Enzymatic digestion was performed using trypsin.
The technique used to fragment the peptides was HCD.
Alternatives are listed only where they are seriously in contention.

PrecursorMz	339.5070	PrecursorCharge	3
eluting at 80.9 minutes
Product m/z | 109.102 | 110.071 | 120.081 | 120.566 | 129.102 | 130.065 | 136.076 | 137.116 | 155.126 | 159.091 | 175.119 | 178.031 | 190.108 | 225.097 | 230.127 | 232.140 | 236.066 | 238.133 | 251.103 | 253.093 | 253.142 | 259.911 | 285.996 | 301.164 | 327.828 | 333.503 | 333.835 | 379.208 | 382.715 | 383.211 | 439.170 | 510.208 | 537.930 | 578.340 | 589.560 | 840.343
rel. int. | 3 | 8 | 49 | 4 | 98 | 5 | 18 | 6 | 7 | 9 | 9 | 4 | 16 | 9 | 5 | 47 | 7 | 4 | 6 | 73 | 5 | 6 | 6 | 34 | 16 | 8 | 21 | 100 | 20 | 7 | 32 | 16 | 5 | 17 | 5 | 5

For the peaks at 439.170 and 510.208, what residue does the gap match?
The gap comes to 71.038. The residue that fits is alanine (A), residue mass 71.037.

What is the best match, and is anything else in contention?
DHWAKFGR
Match probability: 99%

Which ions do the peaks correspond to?
110.071 immonium H | 120.081 immonium F | 159.091 immonium W | 175.119 y1 | 190.108 y3 2+ | 225.097 a2 | 232.140 y2 | 253.093 b2 | 301.164 y7 3+ | 333.503 precursor-H2O 3+ | 333.835 precursor-NH3 3+ | 379.208 y3 | 382.715 y6 2+ | 439.170 b3 | 510.208 b4 | 578.340 y5